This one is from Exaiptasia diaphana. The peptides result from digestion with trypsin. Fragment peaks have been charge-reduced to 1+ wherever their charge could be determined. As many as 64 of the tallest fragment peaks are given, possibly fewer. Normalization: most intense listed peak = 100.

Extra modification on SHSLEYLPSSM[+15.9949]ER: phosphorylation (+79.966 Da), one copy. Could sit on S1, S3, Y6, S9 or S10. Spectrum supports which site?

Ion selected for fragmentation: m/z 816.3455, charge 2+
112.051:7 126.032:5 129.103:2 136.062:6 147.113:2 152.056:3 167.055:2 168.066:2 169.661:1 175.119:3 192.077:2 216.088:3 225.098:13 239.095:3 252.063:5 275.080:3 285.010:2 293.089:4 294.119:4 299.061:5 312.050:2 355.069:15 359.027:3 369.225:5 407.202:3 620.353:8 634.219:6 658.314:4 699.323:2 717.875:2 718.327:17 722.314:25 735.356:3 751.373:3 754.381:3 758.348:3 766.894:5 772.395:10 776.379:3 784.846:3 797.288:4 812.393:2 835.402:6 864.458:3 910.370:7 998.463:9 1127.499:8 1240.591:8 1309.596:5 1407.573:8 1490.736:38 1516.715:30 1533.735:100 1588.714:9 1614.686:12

Agreement with b2+ at 225.098 and y11+ at 1407.573 is found for S3 but not for S1. Agreement with y8+ at 998.463, y9+ at 1127.499 and y10+ at 1240.591 is found for S3 but not for Y6. Looking at y6+ at 722.314, y8+ at 998.463 and y10+ at 1240.591, the match is with S3, not with S9. S3 is the site: SHS[+79.9663]LEYLPSSM[+15.9949]ER.

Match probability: 0.99
Peak annotations:
  175.119 y1+
  225.098 b2+
  294.119 b3-H3PO4+
  407.202 b4-H3PO4+
  634.219 b5+
  658.314 y6-CH4SO+
  722.314 y6+
  797.288 b6+
  812.393 b7-H3PO4+
  835.402 y7+
  910.370 b7+
  998.463 y8+
  1127.499 y9+
  1240.591 y10+
  1309.596 y11-H3PO4+
  1407.573 y11+